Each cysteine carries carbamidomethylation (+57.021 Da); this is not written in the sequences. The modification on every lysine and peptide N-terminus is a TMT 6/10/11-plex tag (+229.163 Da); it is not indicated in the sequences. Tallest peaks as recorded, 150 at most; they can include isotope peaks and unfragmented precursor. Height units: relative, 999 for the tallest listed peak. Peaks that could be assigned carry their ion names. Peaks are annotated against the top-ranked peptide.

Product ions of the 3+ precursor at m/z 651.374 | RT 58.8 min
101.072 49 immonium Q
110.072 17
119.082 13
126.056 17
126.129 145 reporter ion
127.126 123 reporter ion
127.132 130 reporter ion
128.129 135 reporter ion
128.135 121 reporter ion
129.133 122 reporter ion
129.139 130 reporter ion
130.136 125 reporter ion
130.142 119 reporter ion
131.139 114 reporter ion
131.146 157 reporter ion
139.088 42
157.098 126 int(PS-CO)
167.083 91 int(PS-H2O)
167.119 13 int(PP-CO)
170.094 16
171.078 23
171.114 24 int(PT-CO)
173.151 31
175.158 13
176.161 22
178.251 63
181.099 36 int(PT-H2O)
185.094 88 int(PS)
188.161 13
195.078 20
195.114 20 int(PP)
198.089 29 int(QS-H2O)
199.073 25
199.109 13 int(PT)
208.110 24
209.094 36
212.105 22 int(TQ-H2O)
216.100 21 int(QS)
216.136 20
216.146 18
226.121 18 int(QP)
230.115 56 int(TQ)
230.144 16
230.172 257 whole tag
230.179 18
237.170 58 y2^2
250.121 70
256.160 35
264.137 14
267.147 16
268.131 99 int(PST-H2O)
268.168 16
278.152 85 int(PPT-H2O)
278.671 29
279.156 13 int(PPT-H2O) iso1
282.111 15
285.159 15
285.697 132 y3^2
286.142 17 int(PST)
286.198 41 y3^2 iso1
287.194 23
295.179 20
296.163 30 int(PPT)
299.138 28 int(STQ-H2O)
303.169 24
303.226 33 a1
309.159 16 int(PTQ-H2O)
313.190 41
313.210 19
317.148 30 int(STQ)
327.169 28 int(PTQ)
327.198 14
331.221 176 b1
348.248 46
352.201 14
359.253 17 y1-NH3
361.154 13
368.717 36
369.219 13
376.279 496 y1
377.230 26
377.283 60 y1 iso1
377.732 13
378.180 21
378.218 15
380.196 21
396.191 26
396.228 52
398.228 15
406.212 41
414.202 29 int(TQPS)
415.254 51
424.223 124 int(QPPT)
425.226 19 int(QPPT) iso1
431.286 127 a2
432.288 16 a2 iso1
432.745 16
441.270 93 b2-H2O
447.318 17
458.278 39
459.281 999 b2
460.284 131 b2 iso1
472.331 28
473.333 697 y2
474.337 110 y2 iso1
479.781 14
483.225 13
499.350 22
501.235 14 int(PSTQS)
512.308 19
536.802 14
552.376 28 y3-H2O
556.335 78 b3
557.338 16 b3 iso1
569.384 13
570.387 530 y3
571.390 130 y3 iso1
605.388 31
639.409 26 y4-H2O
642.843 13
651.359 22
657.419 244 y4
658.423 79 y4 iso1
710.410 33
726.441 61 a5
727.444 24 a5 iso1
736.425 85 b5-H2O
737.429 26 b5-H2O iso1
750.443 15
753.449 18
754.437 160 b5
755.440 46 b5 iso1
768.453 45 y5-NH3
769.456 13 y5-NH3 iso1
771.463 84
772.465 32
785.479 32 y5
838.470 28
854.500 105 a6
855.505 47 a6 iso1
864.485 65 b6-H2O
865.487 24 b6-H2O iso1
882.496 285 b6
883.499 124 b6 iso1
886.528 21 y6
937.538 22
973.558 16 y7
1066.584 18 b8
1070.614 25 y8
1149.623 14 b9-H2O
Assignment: TQPPTQPSTQSPPK
Match confidence: 99%
Chemical formula: C80[13C]8H144N20[15N]2O27
Calculated mass: 1951.0780 Da
Intensity explained: 83%
Bonds covered: 12 of 13
From protein: DNA polymerase III subunit alpha (Dhaf_2410, B8FTK4)
Location: 1087-1100
Protein's organism: Desulfitobacterium hafniense

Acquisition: This sample is of Desulfitobacterium hafniense DCB-2 origin. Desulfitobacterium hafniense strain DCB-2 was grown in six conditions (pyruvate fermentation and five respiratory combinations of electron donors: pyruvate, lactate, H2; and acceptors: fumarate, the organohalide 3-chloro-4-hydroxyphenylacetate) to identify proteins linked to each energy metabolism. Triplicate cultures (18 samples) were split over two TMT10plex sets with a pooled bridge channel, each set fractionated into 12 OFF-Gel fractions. Experimental condition: strain: DCB-2; material: cells; extract: OFF-Gel peptide fraction; fraction: 12. The proteins were cleaved with trypsin. For these measurements the instrument was Orbitrap Fusion Lumos and fragmentation was done by HCD.